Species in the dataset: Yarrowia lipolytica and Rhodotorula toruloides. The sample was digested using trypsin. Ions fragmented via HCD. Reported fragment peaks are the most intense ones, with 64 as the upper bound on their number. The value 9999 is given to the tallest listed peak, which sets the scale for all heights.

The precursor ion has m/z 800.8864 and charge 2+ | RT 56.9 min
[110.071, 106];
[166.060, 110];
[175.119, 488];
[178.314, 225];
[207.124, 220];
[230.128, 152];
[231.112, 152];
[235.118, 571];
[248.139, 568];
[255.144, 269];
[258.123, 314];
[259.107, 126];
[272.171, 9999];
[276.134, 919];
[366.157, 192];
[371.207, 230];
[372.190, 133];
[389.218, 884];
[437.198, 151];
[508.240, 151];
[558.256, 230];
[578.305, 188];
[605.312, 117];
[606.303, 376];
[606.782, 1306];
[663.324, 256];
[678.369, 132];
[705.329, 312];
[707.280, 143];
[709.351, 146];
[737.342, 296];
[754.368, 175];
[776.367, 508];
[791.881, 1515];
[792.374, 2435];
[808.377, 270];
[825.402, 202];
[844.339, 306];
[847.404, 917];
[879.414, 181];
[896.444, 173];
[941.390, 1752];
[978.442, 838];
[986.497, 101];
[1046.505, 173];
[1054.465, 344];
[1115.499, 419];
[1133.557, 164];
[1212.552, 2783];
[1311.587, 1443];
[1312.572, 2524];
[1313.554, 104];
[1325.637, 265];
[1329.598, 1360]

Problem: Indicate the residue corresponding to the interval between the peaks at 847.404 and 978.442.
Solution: The peaks are 131.038 apart, matching methionine (M) with residue mass 131.040.

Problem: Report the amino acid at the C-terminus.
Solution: It is arginine (R).

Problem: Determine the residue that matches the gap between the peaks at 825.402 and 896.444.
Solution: The spacing of 71.042 matches alanine (A), whose residue mass is 71.037.

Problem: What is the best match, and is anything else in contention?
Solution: QFLPHMAAGFNDPR [0.99]

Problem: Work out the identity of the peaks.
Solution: y1 = 175.12, y2 = 272.17, y6 = 705.33, y7 = 776.37, y8 = 847.40, y9 = 978.44, y10 = 1115.50, y10++ = 558.26, y11 = 1212.55, y11++ = 606.78, y12 = 1325.64, y12++ = 663.32, b2 = 276.13, b3 = 389.22, b6 = 754.37, b7 = 825.40, b8 = 896.44, b12 = 1329.60, y2-NH3 = 255.14, b2-H2O = 258.12, b2-NH3 = 259.11, b3-H2O = 371.21, b3-NH3 = 372.19, b5-H2O = 605.31, b5-NH3 = 606.30, b6-NH3 = 737.34, b7-NH3 = 808.38, b8-NH3 = 879.41, b12-H2O = 1311.59, b12-NH3 = 1312.57, a2 = 248.14, parent-H2O++ = 791.88, parent-NH3++ = 792.37, internal PH-CO = 207.12, internal PH = 235.12, internal PHM = 366.16, internal PHMA = 437.20, immonium H = 110.07

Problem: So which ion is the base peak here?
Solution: mz=272.171; ion=y2; description=the last 2 residues (PR), charge 1+

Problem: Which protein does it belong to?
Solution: Saccharopine dehydrogenase [NADP(+), L-glutamate-forming] (FGENESH: predicted gene_9.489, A0A0K3CKT5, Rhodotorula toruloides), residues 167 to 180 (other genes whose proteins hold it: 3).

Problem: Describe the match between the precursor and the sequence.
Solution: m/z (calc) = 800.8881; error = -2.1 ppm.

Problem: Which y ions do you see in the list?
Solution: y1, y2, y6, y7, y8, y9, y10, y11 and y12.